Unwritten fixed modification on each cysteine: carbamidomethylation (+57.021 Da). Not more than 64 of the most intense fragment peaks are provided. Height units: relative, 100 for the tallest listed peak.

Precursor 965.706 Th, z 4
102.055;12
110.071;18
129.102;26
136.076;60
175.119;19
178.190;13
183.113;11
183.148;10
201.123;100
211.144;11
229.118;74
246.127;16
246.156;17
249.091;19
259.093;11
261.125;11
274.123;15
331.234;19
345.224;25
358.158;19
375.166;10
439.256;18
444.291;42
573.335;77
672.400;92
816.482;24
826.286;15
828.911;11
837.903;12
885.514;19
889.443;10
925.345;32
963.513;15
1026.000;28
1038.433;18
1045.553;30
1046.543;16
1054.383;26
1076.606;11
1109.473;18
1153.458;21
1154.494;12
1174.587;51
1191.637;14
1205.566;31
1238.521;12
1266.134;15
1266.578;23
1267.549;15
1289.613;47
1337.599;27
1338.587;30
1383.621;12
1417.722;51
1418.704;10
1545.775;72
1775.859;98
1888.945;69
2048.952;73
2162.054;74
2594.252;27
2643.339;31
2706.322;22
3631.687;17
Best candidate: VEEEDDAEHVLALTM(+15.99)LCLTEGAKDECNVVEVVAR
Confidence: secure, 99%
Competing matches: n/a
Modifications: oxidation on M15
Elemental formula: C160H263N43O61S3
Share of listed intensity explained: 72%
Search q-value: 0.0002
Neutral mass: 3858.795 Da
Ions assigned:
imm(E): 102.055
imm(H): 110.071
y1: 175.119
a2: 201.123
b2: 229.118
LC-CO internal: 246.127
y2: 246.156
TM(+15.99) internal: 249.091
EE internal: 259.093
M(+15.99)L internal: 261.125
LC internal: 274.123
y3: 345.224
b3: 358.158
CLT internal: 375.166
y4: 444.291
y5: 573.335
y6: 672.400
y15-H2O^2: 828.911
y15^2: 837.903
y8: 885.514
y9: 1045.553
b9: 1054.383
b10: 1153.458
y10: 1174.587
y21^2: 1205.566
y11: 1289.613
b12: 1337.599
y12: 1417.722
y14: 1545.775
y16: 1775.859
y17: 1888.945
y18: 2048.952
y19: 2162.054
y23: 2594.252
y24-CH4SO: 2643.339
y32: 3631.687

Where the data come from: The protein sample was treated with trypsin for digestion. Instrument used: Orbitrap Fusion Lumos.